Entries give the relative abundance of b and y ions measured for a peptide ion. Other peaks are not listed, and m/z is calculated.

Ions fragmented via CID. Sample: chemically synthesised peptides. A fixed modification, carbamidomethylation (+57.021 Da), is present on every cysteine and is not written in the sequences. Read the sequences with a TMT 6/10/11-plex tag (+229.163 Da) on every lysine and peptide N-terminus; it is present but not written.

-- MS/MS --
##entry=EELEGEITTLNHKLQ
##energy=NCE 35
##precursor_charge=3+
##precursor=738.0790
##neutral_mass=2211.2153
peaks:
359.213 5 <b1>
377.742 14 <y4++>
434.764 14 <y5++>
488.255 11 <b2>
491.306 7 <y6++>
541.830 11 <y7++>
592.353 16 <y8++>
601.339 14 <b3>
617.418 57 <y3>
648.896 14 <y9++>
730.382 18 <b4>
754.477 48 <y4>
787.404 14 <b5>
798.409 41 <b12++>
806.449 5 <y12++>
862.991 9 <y13++>
868.520 70 <y5>
916.446 100 <b6>
927.512 5 <y14++>
977.038 5 <b13++>
981.604 18 <y6>
1029.530 55 <b7>
1033.580 5 <b14++>
1082.652 14 <y7>
1130.578 14 <b8>
1183.700 9 <y8>
1231.625 5 <b9>
1344.710 7 <b10>
1458.753 14 <b11>

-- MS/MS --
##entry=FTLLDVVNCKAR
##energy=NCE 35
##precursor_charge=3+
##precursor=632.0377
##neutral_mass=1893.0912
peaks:
377.239 4 <b1>
382.226 1 <y4++>
439.247 2 <y5++>
478.286 3 <b2>
488.782 3 <y6++>
538.316 100 <y7++>
591.370 7 <b3>
595.829 4 <y8++>
603.414 1 <y3>
652.371 3 <y9++>
704.454 5 <b4>
708.913 5 <y10++>
759.437 14 <y11++>
763.445 1 <y4>
819.481 53 <b5>
824.978 5 <b10++>
860.497 17 <b11++>
877.488 4 <y5>
918.550 8 <b6>
976.556 2 <y6>
1017.618 2 <b7>
1190.651 1 <y8>

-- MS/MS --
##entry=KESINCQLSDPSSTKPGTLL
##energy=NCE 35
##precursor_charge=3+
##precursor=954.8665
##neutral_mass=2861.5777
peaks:
500.308 7 <y5>
515.818 2 <b5++>
595.834 2 <b6++>
615.369 3 <y10++>
659.863 12 <b7++>
716.471 18 <b2>
759.921 10 <b9++>
772.940 1 <y13++>
817.435 100 <b10++>
857.566 4 <y6>
865.961 1 <b11++>
909.477 3 <b12++>
916.587 3 <b4>
1003.517 1 <b14++>
1030.630 2 <b5>
1045.646 3 <y8>
1132.677 2 <y9>
1182.146 22 <b15++>
1229.730 34 <y10>
1230.672 17 <b16++>
1318.719 1 <b7>
1344.757 5 <y11>
1431.789 6 <y12>
1518.835 1 <b9>
1544.873 1 <y13>
1633.862 6 <b10>

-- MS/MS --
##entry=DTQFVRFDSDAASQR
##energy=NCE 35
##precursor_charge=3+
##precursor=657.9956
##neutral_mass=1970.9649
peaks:
345.197 8 <b1>
390.210 1 <y3>
446.245 1 <b2>
461.247 2 <y4>
488.774 10 <b6++>
532.284 47 <y5>
562.309 2 <b7++>
574.303 7 <b3>
576.773 1 <y10++>
619.822 59 <b8++>
626.307 1 <y11++>
647.311 2 <y6>
699.842 2 <y12++>
721.372 100 <b4>
734.343 22 <y7>
756.370 16 <b11++>
791.889 17 <b12++>
814.395 23 <y14++>
820.440 6 <b5>
835.405 9 <b13++>
849.370 5 <y8>
899.434 10 <b14++>
996.438 6 <y9>

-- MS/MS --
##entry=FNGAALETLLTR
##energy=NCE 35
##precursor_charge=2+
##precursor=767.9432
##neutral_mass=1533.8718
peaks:
276.167 3 <y2>
377.239 30 <b1>
389.251 5 <y3>
491.282 27 <b2>
494.295 2 <y9++>
502.335 9 <y4>
548.303 25 <b3>
603.382 99 <y5>
619.340 52 <b4>
690.377 100 <b5>
732.425 22 <y6>
803.461 68 <b6>
845.509 26 <y7>
916.546 48 <y8>
932.504 95 <b7>
987.583 20 <y9>
1033.552 40 <b8>
1044.605 57 <y10>
1146.636 34 <b9>
1158.648 92 <y11>
1259.720 24 <b10>
1360.767 21 <b11>

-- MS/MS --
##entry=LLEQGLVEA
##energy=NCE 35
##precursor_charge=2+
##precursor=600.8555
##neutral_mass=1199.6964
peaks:
219.098 18 <y2>
318.166 16 <y3>
343.254 2 <b1>
456.338 4 <b2>
488.271 4 <y5>
585.381 10 <b3>
616.330 6 <y6>
713.440 6 <b4>
745.373 2 <y7>
770.461 8 <b5>
883.545 68 <b6>
982.613 100 <b7>

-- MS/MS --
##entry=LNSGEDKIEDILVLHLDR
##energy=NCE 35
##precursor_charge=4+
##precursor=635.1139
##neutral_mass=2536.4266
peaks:
270.648 14 <y4++>
289.180 2 <y7+++>
290.146 5 <y2>
327.190 9 <y5++>
343.254 6 <b1>
376.724 34 <y6++>
403.230 18 <y3>
408.231 5 <y10+++>
433.266 18 <y7++>
445.926 7 <y11+++>
457.297 2 <b2>
489.808 33 <y8++>
540.289 70 <y4>
547.322 9 <y9++>
565.012 20 <y12+++>
601.351 15 <b4>
601.843 51 <b7++>
603.354 28 <y13+++>
611.843 25 <y10++>
646.368 3 <y14+++>
653.373 51 <y5>
658.385 37 <b8++>
668.385 5 <y11++>
694.386 3 <y16+++>
712.409 25 <b15+++>
722.906 15 <b9++>
730.393 6 <b5>
732.401 9 <y17+++>
750.103 14 <b16+++>
752.441 44 <y6>
780.419 89 <b10++>
788.446 38 <b17+++>
836.962 100 <b11++>
845.420 15 <b6>
847.014 8 <y12++>
865.525 17 <y7>
893.504 85 <b12++>
904.528 5 <y13++>
943.038 54 <b13++>
978.609 2 <y8>
999.580 7 <b14++>
1041.076 2 <y16++>
1068.109 6 <b15++>
1093.636 8 <y9>
1222.679 2 <y10>

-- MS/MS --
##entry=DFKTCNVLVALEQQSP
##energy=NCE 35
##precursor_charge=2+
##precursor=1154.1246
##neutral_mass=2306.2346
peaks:
345.197 2 <b1>
718.902 18 <b8++>
768.436 27 <b9++>
772.384 1 <y7>
803.955 38 <b10++>
849.523 3 <b3>
860.497 15 <b11++>
925.018 42 <b12++>
950.571 2 <b4>
989.048 44 <b13++>
1053.077 78 <b14++>
1083.604 6 <y10>
1096.593 100 <b15++>
1110.602 1 <b5>
1224.645 4 <b6>
1323.713 14 <b7>
1436.797 16 <b8>
1535.866 32 <b9>
1606.903 14 <b10>
1719.987 9 <b11>
1849.029 8 <b12>
1963.052 2 <y15>
1977.088 2 <b13>

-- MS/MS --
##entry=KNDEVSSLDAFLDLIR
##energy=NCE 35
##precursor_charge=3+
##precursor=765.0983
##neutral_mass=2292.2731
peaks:
294.218 2 <b1++>
351.239 5 <b2++>
401.287 31 <y3>
408.753 100 <b3++>
473.274 51 <b4++>
516.314 5 <y4>
522.808 27 <b5++>
566.324 17 <b6++>
587.428 3 <b1>
609.840 21 <b7++>
629.398 9 <y5>
666.382 13 <b8++>
674.877 5 <y12++>
701.471 2 <b2>
723.896 89 <b9++>
776.466 11 <y6>
816.498 6 <b3>
832.948 14 <b11++>
847.504 47 <y7>
889.490 9 <b12++>
945.541 5 <b4>
947.004 80 <b13++>
962.531 27 <y8>
1003.546 13 <b14++>
1044.609 4 <b5>
1060.088 6 <b15++>
1075.615 10 <y9>
1131.641 2 <b6>
1162.647 12 <y10>
1249.679 18 <y11>
1348.747 7 <y12>
1477.790 16 <y13>

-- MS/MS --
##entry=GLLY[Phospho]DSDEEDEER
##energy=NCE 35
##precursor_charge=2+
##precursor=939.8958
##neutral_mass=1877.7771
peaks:
287.192 7 <b1>
304.162 14 <y2>
400.276 19 <b2>
433.204 33 <y3>
504.691 4 <y8++>
513.360 20 <b3>
548.231 18 <y4>
677.274 16 <y5>
683.720 1 <y10++>
740.262 1 <y11++>
756.389 15 <b4>
806.316 66 <y6>
871.416 100 <b5>
921.343 38 <y7>
958.448 4 <b6>
1008.375 88 <y8>
1073.475 76 <b7>
1123.402 11 <y9>
1202.518 23 <b8>
1331.561 20 <b9>
1366.432 15 <y10>
1446.588 43 <b10>
1479.516 11 <y11>
1575.630 19 <b11>
1592.600 4 <y12>
1704.673 12 <b12>

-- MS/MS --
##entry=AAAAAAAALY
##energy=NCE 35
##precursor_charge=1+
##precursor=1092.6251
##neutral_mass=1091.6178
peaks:
372.244 4 <b2>
443.282 10 <b3>
514.319 17 <b4>
585.356 26 <b5>
656.393 39 <b6>
727.430 61 <b7>
798.467 100 <b8>
911.551 83 <b9>

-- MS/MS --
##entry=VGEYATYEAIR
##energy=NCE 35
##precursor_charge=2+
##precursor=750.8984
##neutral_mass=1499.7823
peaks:
288.203 1 <y2>
329.239 26 <b1>
359.240 40 <y3>
376.701 6 <y6++>
386.260 11 <b2>
488.283 7 <y4>
515.303 66 <b3>
586.783 1 <y10++>
651.346 11 <y5>
678.366 36 <b4>
823.431 23 <y7>
850.451 37 <b6>
986.494 70 <y8>
1013.514 18 <b7>
1115.537 17 <y9>
1142.557 65 <b8>
1172.558 100 <y10>
1213.594 51 <b9>
1326.678 43 <b10>

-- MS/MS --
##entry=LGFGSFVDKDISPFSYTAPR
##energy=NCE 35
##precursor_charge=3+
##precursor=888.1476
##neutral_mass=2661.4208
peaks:
272.172 1 <y2>
343.254 6 <b1>
400.276 3 <b2>
444.257 1 <y4>
547.344 3 <b3>
604.366 3 <b4>
607.320 1 <y5>
691.398 3 <b5>
694.352 2 <y6>
705.413 8 <b9++>
762.927 81 <b10++>
805.941 100 <y12++>
819.469 19 <b11++>
838.466 3 <b6>
841.420 2 <y7>
863.454 26 <y13++>
911.511 1 <b13++>
912.988 3 <y14++>
937.534 2 <b7>
938.473 16 <y8>
985.045 4 <b14++>
986.523 2 <y15++>
1025.505 13 <y9>
1028.561 3 <b15++>
1030.039 5 <y16++>
1052.561 32 <b8>
1058.549 10 <y17++>
1132.083 5 <y18++>
1138.589 24 <y10>
1160.617 27 <b17++>
1196.135 12 <b18++>
1244.662 9 <b19++>
1253.616 55 <y11>